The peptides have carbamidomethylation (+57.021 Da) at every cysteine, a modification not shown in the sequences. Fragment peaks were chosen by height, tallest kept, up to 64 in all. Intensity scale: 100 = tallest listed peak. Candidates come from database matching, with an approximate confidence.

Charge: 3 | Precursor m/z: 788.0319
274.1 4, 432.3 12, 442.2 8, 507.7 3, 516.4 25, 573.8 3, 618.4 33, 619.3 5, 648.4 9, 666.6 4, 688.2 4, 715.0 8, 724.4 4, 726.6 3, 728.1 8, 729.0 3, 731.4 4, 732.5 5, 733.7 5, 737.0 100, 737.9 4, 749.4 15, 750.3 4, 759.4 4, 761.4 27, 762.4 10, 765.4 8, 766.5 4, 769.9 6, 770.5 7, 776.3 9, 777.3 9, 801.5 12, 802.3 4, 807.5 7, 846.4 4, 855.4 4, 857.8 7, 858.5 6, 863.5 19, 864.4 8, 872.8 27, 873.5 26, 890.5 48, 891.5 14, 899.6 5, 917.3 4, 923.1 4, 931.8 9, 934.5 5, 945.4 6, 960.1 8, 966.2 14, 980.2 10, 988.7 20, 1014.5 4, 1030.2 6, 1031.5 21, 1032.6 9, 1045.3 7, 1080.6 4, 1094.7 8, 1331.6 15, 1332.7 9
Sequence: AMAIGGFIEPDNDPANMWQER
Posterior probability: 90%
Formula: C102H152N28O33S2
Calculated monoisotopic mass: 2361.0518 Da
Precursor mass error: +9.3 ppm
Cleavages seen: 17 of 20
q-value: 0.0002
Fragment matches:
m/z 274.1: b3
m/z 432.3: y3
m/z 516.4: y8^2
m/z 573.8: y9^2
m/z 618.4: y4
m/z 619.3: y4 iso1
m/z 648.4: b7
m/z 666.6: b13^2
m/z 715.0: b14^2
m/z 731.4: y5-18
m/z 737.0: y12^2
m/z 749.4: y5
m/z 750.3: y5 iso1
m/z 761.4: b8
m/z 762.4: b8 iso1
m/z 801.5: y13^2
m/z 807.5: b16^2
m/z 846.4: y6-17
m/z 863.5: y6
m/z 864.4: y6 iso1
m/z 872.8: b17^2
m/z 890.5: b9
m/z 891.5: b9 iso1
m/z 931.8: y15^2
m/z 934.5: y7
m/z 960.1: y16^2
m/z 966.2: b18^2
m/z 988.7: y17^2
m/z 1014.5: y8-17
m/z 1030.2: b19^2
m/z 1031.5: y8
m/z 1032.6: y8 iso1
m/z 1045.3: y18^2
m/z 1080.6: y19^2
m/z 1094.7: b20^2
m/z 1331.6: b13
m/z 1332.7: b13 iso1

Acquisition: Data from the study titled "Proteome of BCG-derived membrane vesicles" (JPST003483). The specimen is from Mycobacterium tuberculosis variant bovis BCG. Recorded for this sample: strain: BCG; material: membrane vesicles; extract: SDS-PAGE in-gel tryptic digest. Digestion: trypsin. Source instrument: LTQ Orbitrap Velos Pro. Fragment m/z values are accurate only to about 0.5.